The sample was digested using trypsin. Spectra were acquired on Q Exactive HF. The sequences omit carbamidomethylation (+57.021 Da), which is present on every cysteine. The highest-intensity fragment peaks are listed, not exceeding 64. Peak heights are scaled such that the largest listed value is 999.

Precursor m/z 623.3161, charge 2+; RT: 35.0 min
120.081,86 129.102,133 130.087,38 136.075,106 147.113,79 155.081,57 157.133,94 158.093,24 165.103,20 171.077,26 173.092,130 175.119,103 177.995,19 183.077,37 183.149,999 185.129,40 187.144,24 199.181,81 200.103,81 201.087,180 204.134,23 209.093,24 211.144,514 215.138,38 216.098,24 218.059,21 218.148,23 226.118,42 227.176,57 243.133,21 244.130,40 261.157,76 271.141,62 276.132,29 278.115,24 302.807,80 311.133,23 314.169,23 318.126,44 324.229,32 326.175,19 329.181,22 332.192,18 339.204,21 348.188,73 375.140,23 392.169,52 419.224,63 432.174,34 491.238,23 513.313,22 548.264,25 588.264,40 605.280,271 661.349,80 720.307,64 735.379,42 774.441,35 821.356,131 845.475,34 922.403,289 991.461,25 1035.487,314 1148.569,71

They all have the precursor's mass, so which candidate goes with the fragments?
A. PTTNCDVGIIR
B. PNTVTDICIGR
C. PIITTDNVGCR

PIITTDNVGCR, labeled C.

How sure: almost certain, 99%
Labelled peaks: y(1)-NH3+ at 158.093 | y(1)+ at 175.119 | a(2)+ at 183.149 | internal IT-CO at 187.144 | internal II-CO at 199.181 | b(2)+ at 211.144 | internal IT at 215.138 | internal GC at 218.059 | internal II at 227.176 | internal NVG at 271.141 | y(2)-NH3+ at 318.126 | b(3)+ at 324.229 | y(3)-NH3+ at 375.140 | y(3)+ at 392.169 | internal TTDN at 432.174 | y(4)+ at 491.238 | y(5)+ at 605.280 | y(6)+ at 720.307 | y(7)+ at 821.356 | y(8)+ at 922.403 | y(9)+ at 1035.487 | y(10)+ at 1148.569